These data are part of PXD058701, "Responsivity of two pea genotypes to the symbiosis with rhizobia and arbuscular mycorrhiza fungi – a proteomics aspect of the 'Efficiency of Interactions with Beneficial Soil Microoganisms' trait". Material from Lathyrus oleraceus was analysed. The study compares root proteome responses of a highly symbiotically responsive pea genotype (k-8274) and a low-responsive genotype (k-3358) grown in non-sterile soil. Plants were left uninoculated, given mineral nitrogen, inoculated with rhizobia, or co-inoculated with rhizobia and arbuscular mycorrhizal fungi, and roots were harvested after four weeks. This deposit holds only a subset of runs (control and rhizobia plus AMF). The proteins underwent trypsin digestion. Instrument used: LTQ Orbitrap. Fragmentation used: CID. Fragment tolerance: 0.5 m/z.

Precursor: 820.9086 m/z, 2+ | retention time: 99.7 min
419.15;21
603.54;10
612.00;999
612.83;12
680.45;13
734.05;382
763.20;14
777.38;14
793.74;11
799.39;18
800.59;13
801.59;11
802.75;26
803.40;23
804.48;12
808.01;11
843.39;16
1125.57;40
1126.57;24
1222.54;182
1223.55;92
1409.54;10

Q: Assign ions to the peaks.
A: y(10) 1125.57; y(11) +P 1222.54; y(11)++ 612.00; y(13)++ +PF 734.05; b(4) 419.15; y(10) isotope 1126.57; y(11) isotope 1223.55

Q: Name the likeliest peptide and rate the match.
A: SSPFPPGQYFTTVGR - secure

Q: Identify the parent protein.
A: Nodule lectin (NLEC1, Q40987, Pisum sativum), residues 67 to 81.

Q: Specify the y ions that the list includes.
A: y10, y11 and y13.

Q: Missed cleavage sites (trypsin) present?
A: The peptide contains none.

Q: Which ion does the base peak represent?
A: The annotation at m/z 612.00 is y(11)++, which stands for the last 11 residues (PPGQYFTTVGR), charge 2+.